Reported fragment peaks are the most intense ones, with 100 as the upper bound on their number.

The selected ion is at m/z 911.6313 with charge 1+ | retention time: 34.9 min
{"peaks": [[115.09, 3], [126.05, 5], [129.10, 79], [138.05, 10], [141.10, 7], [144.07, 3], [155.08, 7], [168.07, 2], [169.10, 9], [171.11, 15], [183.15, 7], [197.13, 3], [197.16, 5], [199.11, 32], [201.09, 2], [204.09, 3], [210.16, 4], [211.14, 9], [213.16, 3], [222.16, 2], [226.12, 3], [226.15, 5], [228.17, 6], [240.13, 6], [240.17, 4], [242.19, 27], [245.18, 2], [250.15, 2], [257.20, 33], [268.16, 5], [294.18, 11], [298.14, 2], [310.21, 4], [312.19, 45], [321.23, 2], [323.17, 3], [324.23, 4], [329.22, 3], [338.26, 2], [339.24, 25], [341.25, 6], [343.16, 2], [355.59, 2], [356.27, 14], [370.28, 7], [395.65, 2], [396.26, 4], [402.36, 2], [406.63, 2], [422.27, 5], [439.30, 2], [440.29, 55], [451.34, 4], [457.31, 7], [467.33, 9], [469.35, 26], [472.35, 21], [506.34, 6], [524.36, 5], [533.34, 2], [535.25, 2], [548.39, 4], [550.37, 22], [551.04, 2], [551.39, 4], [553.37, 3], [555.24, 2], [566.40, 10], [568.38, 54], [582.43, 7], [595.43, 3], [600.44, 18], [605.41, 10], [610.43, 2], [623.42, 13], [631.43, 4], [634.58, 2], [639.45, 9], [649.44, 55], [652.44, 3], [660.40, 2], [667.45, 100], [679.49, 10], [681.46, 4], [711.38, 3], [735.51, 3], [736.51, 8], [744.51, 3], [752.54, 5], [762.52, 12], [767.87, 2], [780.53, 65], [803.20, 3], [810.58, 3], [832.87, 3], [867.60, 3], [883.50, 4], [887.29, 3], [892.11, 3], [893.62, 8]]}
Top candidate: TPLKKVIL (0.99)
Modifications: none
Calculated mass: 910.6215 Da
Bonds covered: 7 of 7
Source protein: DDB1- and CUL4-associated factor 13 (DCAF13, Q9NV06)
Residues: 230-237
Taxon: Homo sapiens
Neutral mass: 910.624 Da
Stretches of unproven order: none
Explained peaks:
667.45,b6
780.53,b7
649.44,b6-H2O
440.29,b4
568.38,b5
312.19,b3
257.20,KK internal
199.11,b2
242.19,LK internal
469.35,LKKV internal
339.24,PLK internal
550.37,b5-H2O
472.35,y4
600.44,y5
171.11,a2
356.27,KKV internal
762.52,b7-H2O
679.49,PLKKVI internal
566.40,PLKKV internal
211.14,PL internal
639.45,a6
467.33,PLKK internal
893.62,precursor-H2O
370.28,LKK internal
183.15,PL-CO internal
228.17,KV internal
341.25,KVI internal
752.54,a7
422.27,b4-H2O
213.16,VI internal
810.58,y7
245.18,y2

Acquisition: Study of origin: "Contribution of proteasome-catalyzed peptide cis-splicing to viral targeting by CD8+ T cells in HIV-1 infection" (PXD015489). Derived from Homo sapiens. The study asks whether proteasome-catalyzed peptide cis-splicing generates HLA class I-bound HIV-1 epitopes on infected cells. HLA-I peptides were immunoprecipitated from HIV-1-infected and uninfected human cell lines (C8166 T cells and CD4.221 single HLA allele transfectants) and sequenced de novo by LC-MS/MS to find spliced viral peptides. Sample details: strain: C8166; material: T cell line cells; treatment: uninfected; extract: HLA class I-bound peptides (W6/32 immunoprecipitation). Take into account that no protease digestion was applied to these peptides. Recorded on Orbitrap Fusion Lumos.